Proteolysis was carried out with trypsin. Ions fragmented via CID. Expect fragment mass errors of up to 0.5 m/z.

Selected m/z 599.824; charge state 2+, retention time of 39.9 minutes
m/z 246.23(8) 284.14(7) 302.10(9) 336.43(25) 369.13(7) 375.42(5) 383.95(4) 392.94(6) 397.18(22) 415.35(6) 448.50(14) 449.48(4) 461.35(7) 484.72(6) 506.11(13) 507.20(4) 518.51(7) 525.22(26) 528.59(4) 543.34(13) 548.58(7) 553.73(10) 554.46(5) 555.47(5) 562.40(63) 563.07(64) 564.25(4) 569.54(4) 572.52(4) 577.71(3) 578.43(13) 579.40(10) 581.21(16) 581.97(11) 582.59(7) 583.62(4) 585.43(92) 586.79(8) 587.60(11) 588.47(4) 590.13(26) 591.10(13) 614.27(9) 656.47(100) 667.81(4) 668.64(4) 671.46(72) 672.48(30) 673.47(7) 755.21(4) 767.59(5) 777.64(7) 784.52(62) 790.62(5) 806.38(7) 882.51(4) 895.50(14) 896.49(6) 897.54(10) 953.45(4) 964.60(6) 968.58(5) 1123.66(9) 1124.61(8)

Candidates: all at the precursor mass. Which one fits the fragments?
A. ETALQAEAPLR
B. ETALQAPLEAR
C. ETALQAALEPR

B = ETALQAPLEAR. b and y ions matched to peaks: 12 for A, 15 for B and 12 for C.

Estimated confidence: 99%
Ion assignments: y2 246.23, b3-18 284.14, b3 302.10, y7(2+) 392.94, b4-18 397.18, b4 415.35, b5 543.34, y5 585.43, b6 614.27, y6 656.47, y7 784.52, y8 897.54, b9 953.45, y9 968.58